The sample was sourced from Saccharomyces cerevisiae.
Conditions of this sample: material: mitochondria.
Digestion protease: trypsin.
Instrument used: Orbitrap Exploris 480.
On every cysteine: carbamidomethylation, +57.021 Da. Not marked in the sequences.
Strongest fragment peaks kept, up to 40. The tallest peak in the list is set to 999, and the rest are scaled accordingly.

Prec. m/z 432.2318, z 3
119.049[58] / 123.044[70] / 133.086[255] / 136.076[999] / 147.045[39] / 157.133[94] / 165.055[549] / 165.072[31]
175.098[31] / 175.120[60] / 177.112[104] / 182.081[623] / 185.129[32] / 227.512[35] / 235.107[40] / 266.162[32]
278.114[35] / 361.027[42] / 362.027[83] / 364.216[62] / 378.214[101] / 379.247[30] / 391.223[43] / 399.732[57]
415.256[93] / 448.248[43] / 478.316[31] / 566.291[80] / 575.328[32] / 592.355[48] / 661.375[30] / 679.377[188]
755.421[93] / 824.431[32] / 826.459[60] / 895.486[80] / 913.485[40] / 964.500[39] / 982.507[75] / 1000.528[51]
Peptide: KHIVNYASSLY
Est. probability: 99%
Calculated monoisotopic mass: 1293.6717 Da
Mass error: +1.4 ppm
Share of listed intensity explained: 53%
Protein match: Small ribosomal subunit protein mS43 (MRP1, P10662)
Protein's organism: Saccharomyces cerevisiae
Specificity: one end was not made by the enzyme
Fragment ions:
119.049[58] [?] / 123.044[70] [?] / 133.086[255] [?] / 136.076[999] [immonium Y] / 147.045[39] [?] / 157.133[94] [?] / 165.055[549] [?] / 165.072[31] [?]
175.098[31] [?] / 175.120[60] [?] / 177.112[104] [?] / 182.081[623] [y1] / 185.129[32] [?] / 227.512[35] [?] / 235.107[40] [int(YA)] / 266.162[32] [b2]
278.114[35] [int(NY)] / 361.027[42] [?] / 362.027[83] [?] / 364.216[62] [?] / 378.214[101] [b6(2+)] / 379.247[30] [b3] / 391.223[43] [?] / 399.732[57] [?]
415.256[93] [?] / 448.248[43] [b8-H2O(2+)] / 478.316[31] [b4] / 566.291[80] [?] / 575.328[32] [b5-NH3] / 592.355[48] [b5] / 661.375[30] [?] / 679.377[188] [?]
755.421[93] [b6] / 824.431[32] [?] / 826.459[60] [b7] / 895.486[80] [b8-H2O] / 913.485[40] [b8] / 964.500[39] [?] / 982.507[75] [b9-H2O] / 1000.528[51] [b9]